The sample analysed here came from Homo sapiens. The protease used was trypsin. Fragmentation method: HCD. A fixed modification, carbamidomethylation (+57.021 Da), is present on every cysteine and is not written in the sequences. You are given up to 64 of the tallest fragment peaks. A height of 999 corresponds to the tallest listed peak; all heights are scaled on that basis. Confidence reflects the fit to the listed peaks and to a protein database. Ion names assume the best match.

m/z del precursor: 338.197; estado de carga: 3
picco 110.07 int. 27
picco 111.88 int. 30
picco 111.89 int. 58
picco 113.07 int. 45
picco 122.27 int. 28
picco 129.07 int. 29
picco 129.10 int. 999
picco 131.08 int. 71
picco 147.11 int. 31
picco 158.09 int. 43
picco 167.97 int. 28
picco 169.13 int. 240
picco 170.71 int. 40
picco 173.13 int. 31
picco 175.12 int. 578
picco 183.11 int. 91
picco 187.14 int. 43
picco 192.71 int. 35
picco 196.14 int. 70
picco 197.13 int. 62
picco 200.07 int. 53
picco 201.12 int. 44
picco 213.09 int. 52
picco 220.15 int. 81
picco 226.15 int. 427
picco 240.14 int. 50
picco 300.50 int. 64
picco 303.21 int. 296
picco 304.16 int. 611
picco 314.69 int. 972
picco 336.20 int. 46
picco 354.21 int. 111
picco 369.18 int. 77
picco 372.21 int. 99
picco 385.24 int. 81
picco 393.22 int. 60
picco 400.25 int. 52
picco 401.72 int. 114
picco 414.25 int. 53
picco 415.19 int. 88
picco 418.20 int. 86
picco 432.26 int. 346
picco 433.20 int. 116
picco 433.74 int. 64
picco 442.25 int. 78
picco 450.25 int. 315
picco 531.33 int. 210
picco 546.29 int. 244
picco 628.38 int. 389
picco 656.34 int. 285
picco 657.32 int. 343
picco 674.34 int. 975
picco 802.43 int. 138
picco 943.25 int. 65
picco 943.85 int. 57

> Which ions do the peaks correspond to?
175.12 → y1 +R
304.16 → y2 +E
433.20 → y3 +E
546.29 → y4 +I
674.34 → y5 +Q
401.72 → y6^2 +K
450.25 → y7^2 +P
300.50 → y7^3
158.09 → y1-NH3
415.19 → y3-H2O
656.34 → y5-H2O
657.32 → y5-NH3
354.21 → internal PKQ

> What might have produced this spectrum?
LPKQIEER
Posterior probability: 0.99